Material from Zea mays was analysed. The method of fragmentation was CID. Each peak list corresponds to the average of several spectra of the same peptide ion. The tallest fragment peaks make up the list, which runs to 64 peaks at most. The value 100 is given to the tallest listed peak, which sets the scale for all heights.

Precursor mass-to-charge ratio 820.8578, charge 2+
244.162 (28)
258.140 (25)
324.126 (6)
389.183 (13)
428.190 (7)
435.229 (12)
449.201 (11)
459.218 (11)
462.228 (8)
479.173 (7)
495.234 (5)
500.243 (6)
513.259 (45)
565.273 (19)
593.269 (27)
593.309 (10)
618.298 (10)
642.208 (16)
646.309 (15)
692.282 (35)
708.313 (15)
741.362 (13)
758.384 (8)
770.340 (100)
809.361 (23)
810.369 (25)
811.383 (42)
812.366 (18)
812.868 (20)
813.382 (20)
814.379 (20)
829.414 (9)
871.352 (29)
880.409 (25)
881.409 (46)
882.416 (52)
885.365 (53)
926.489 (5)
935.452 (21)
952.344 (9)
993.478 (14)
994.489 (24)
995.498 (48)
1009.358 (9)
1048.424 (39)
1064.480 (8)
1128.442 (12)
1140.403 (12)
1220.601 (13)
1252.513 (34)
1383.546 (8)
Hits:
#1 SGIMGFYDPC[Carbamidomethyl]PGDPK, probability 99%
Mods: carbamidomethylation on C10; Formula: C72H105N17O23S2; Bond coverage: 7 of 14; Order not fixed by the main ion series: S1-I3, G5-F6, P9-C10, P11-D13, P14-K15
Ion assignments:
244.162 (28) = y2
258.140 (25) = b3
324.126 (6) = ?
389.183 (13) = b4
428.190 (7) = b5-18
435.229 (12) = ?
449.201 (11) = ?
459.218 (11) = ?
462.228 (8) = ?
479.173 (7) = ?
495.234 (5) = ?
500.243 (6) = ?
513.259 (45) = y5
565.273 (19) = a6
593.269 (27) = b6
593.309 (10) = ?
618.298 (10) = ?
642.208 (16) = ?
646.309 (15) = ?
692.282 (35) = y12(2+)
708.313 (15) = ?
741.362 (13) = ?
758.384 (8) = ?
770.340 (100) = y7
809.361 (23) = ?
810.369 (25) = ?
811.383 (42) = ?
812.366 (18) = ?
812.868 (20) = ?
813.382 (20) = ?
814.379 (20) = ?
829.414 (9) = ?
871.352 (29) = b8
880.409 (25) = ?
881.409 (46) = ?
882.416 (52) = ?
885.365 (53) = y8
926.489 (5) = ?
935.452 (21) = ?
952.344 (9) = ?
993.478 (14) = ?
994.489 (24) = ?
995.498 (48) = ?
1009.358 (9) = ?
1048.424 (39) = y9
1064.480 (8) = ?
1128.442 (12) = b10
1140.403 (12) = ?
1220.601 (13) = ?
1252.513 (34) = y11
1383.546 (8) = y12